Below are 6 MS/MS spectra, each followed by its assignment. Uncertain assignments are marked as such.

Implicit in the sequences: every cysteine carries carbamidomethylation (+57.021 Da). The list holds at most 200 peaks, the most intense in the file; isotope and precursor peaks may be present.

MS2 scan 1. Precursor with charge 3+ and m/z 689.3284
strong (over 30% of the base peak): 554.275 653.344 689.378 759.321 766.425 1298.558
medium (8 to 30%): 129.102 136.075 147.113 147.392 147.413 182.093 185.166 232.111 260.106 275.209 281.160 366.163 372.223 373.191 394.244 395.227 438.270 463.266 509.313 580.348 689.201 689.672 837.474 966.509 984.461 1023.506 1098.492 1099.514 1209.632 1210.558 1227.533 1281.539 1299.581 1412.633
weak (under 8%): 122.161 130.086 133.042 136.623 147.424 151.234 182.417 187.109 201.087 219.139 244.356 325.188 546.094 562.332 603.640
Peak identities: -
Shortlist: unidentified

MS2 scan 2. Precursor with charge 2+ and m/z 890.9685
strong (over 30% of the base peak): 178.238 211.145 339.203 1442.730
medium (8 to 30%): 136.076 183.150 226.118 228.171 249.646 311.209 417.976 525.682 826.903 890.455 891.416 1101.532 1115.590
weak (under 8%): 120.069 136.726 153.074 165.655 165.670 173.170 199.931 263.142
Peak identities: -
Shortlist: none found

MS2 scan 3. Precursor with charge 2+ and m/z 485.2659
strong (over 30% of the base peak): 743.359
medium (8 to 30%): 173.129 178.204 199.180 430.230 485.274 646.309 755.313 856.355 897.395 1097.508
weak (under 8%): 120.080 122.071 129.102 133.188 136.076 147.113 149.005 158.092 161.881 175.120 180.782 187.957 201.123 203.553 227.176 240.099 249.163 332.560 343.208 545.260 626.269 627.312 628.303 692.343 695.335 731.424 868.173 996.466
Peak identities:
129.102: y1-H2O
147.113: y1
199.180: a2
227.176: b2
430.230: y4
545.260: y5
628.303: y6-H2O
646.309: y6
743.359: y7
Shortlist:
1. IIPTDGPEK | very likely

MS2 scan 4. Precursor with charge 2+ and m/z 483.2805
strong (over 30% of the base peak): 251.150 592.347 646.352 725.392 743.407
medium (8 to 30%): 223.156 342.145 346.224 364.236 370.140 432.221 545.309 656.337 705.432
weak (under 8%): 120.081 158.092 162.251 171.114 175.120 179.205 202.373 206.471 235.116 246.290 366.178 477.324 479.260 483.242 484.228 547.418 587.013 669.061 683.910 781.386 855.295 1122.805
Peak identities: -
Shortlist: unassigned

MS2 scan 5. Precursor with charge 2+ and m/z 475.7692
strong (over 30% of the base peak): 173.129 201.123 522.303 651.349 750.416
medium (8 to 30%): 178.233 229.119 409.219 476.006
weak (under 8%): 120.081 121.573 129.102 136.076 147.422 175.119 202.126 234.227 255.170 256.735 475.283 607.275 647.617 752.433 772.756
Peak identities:
120.081: immonium F
173.129: a2
175.119: y1
201.123: b2
202.126: b2 isotope
229.119: internal-VE
409.219: y3
522.303: y4
651.349: y5
750.416: y6
Shortlist:
1. SLVELSFR | very likely

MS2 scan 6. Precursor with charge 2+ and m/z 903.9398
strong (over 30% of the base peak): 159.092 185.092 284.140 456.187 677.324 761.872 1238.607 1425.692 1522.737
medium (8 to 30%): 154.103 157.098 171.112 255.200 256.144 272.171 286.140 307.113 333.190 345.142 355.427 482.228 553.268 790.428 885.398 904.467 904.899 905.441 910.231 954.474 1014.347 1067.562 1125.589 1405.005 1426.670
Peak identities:
157.098: a2
159.092: immonium W
185.092: b2
286.140: b3
333.190: y2
345.142: internal-TNE
456.187: internal-PWGD
677.324: y5
1238.607: y10
Shortlist:
1. SPTPWGDLYITNEWK | very likely

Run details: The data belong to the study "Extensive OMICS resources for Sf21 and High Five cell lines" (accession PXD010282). The study's record names Spodoptera frugiperda and Trichoplusia ni. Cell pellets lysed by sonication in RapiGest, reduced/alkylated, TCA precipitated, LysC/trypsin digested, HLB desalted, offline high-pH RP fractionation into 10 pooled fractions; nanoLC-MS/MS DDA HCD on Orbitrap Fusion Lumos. The digesting enzyme was trypsin. Peaks come from MaxQuant's processed lists, in which most multiply charged fragments are given as 1+.